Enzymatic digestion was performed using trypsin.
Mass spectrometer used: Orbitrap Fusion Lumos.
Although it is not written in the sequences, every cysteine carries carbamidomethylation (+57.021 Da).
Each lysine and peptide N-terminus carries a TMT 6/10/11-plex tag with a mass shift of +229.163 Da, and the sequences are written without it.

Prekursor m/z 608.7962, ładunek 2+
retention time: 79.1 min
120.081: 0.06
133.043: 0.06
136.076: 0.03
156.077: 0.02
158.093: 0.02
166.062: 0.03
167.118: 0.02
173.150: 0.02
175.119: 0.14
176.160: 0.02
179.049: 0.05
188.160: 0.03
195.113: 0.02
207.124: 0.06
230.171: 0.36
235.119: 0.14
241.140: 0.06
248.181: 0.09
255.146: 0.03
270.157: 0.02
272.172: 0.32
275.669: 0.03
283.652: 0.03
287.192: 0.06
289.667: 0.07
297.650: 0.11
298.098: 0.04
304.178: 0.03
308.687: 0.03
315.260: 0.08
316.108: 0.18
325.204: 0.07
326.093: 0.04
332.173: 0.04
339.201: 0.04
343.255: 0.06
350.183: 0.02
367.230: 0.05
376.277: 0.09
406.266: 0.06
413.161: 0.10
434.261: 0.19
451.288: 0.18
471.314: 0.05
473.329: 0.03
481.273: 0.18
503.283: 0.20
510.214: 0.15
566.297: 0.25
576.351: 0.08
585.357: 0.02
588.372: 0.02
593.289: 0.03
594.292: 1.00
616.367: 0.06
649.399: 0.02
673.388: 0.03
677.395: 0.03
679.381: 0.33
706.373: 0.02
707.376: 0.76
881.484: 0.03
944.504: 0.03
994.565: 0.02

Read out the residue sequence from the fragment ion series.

The neutral mass is 1215.578 Da for the 2+ precursor at m/z 608.7962.

From the C-terminus, the y series, with water plus one proton (19.018) as its origin:
y1 179.049: +160.031 = C(+57.02)
y2 316.108: +137.059 = H
y3 413.161: +97.053 = P
y4 510.214: +97.053 = P
From the last y ion to the intact peptide (MH+): 706.37 = a stretch that the mass alone does not identify

b ladder, starting at 1.007 for a proton, read from the N-terminus:
b1 287.192: +286.185 = G with the terminal +229.16
b2 434.261: +147.069 = F
b3 594.292: +160.031 = C(+57.02)
b4 707.376: +113.084 = L/I

Match = GFCLPPHC, mass (calc.) = 1215.573 Da. The mass differences alone cannot distinguish L from I.

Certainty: 99%
Annotated peaks: b3 = 594.292; b4 = 707.376; cleaved tag = 230.171; a4 = 679.381; a3 = 566.297; b2 = 434.261; y2 = 316.108; y4 = 510.214; int(PH) = 235.119; y3 = 413.161; imm. C(cam) = 133.043; int(PH-CO) = 207.124; imm. F = 120.081; a2 = 406.266; b1 = 287.192; y1 = 179.049; int(PPH) = 332.173; y2-H2O = 298.098; int(PP) = 195.113; int(PP-CO) = 167.118